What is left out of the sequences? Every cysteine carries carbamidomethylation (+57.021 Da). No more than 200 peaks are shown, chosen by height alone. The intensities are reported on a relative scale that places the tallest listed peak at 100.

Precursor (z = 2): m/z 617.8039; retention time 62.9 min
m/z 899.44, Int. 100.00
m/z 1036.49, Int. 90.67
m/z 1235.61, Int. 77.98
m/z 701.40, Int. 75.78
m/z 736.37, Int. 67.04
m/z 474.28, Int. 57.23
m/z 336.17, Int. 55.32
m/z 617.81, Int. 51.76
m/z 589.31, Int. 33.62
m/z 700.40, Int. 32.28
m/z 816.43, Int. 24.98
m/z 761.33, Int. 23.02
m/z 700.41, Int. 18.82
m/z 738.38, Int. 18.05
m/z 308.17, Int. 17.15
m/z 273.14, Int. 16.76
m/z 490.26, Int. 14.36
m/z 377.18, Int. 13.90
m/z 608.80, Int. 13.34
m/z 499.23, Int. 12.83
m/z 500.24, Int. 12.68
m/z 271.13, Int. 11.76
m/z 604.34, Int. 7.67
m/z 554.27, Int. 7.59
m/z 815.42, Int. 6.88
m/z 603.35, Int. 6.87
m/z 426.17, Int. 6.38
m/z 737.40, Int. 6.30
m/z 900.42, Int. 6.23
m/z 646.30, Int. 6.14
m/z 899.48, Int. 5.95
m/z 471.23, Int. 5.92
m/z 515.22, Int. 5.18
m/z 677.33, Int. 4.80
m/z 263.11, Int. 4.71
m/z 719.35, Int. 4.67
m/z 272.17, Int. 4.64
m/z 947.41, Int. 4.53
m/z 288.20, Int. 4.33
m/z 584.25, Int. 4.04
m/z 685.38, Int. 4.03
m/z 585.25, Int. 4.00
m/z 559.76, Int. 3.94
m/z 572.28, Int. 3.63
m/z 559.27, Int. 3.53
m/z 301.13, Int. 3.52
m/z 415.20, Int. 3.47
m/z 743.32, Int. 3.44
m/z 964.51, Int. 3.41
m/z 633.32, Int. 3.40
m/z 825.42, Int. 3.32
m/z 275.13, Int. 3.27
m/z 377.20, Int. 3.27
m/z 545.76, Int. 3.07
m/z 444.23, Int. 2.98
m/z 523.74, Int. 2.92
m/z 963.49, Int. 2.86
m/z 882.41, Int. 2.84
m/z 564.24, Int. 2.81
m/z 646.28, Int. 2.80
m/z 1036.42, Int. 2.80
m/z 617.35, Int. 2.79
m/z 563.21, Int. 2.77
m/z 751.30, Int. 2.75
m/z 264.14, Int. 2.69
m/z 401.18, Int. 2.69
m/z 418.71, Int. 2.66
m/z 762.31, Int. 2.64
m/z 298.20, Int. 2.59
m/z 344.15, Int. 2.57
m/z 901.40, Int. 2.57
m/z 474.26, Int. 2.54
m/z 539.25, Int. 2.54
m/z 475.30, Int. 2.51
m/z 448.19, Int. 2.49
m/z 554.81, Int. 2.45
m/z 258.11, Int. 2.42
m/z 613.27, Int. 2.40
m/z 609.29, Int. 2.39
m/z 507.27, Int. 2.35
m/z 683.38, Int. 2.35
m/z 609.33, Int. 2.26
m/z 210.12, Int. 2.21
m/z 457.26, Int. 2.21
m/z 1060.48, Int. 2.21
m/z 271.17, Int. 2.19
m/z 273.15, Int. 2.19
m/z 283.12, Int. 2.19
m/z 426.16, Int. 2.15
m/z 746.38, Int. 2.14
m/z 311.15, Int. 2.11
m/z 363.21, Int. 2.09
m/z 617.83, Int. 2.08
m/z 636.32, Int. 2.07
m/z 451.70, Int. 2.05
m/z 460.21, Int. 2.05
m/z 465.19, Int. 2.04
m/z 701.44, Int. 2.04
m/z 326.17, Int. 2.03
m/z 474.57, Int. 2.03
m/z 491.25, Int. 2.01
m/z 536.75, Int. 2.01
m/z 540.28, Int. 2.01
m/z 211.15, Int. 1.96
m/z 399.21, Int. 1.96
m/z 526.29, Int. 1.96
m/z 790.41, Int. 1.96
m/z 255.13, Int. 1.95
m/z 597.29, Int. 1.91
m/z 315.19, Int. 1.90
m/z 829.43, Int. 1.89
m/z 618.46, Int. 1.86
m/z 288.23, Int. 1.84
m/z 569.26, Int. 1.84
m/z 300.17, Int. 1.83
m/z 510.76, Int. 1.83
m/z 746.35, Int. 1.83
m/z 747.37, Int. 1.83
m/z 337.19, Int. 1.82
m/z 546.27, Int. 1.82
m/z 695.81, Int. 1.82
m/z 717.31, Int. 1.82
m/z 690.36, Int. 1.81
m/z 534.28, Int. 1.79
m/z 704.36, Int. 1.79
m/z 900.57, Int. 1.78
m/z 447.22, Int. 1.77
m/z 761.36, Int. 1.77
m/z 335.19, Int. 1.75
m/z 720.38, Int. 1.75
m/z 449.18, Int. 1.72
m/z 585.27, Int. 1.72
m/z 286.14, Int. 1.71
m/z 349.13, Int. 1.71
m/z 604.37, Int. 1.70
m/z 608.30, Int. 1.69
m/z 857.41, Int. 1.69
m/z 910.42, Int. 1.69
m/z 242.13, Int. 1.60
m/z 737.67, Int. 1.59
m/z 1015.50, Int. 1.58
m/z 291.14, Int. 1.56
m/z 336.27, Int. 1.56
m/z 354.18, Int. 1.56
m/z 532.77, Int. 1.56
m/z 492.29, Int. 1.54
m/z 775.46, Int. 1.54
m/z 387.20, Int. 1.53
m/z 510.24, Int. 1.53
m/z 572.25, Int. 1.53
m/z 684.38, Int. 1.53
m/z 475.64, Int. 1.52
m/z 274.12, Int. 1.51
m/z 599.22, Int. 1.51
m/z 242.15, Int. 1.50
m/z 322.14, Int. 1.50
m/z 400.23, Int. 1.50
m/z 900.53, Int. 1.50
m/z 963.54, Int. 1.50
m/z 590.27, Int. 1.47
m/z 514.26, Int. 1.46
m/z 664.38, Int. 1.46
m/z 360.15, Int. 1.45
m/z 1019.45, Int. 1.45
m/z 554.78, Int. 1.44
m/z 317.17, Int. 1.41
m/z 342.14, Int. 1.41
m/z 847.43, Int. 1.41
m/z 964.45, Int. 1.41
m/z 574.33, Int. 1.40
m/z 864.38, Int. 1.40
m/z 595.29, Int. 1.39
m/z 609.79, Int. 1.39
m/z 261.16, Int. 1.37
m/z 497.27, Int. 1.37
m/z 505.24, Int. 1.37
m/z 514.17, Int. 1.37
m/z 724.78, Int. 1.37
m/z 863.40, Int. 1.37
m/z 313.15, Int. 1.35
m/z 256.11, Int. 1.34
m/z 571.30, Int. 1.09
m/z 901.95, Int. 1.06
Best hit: (+27.99)-VAHYFDWIR
Probability correct: 85%
Other contenders: anything else, probability 15%
Modified residues: formylation on the N-terminus
Elemental formula: C60H79N15O14
Share of listed intensity explained: 50%
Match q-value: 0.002
Fragment matches: 899.44 y6; 1036.49 y7; 736.37 y5; 474.28 y3; 336.17 b3; 617.81 parent^2; 589.31 y4; 761.33 b6; 308.17 a3; 273.14 int HY-CO; 608.80 parent-H2O^2; 499.23 b4; 554.27 y8^2; 426.17 int YFD; 646.30 b5; 471.23 a4; 719.35 y5-NH3; 272.17 int WI-CO; 947.41 b7; 288.20 y2; 572.28 y4-NH3; 301.13 int HY; 743.32 b6-H2O; 545.76 y8-NH3^2; 882.41 y6-NH3; 448.19 int HYF; 609.29 parent-NH3^2; 457.26 y3-NH3; 1060.48 b8; 271.17 y2-NH3; 300.17 int WI; 546.27 y8-NH3^2+i; 449.18 int FDW; 510.24 y7-NH3^2; 1019.45 y7-NH3; 554.78 y8^2+i; 609.79 parent-NH3^2+i; 571.30 y4-H2O

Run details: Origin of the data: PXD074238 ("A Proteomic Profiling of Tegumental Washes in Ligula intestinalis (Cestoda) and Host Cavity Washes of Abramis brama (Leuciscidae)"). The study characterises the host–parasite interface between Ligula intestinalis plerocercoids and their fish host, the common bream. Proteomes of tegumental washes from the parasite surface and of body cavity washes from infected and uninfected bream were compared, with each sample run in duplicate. The sample: extract: PBS wash with protease inhibitors. Proteins were subjected to digestion with trypsin. Which instrument? timsTOF Pro.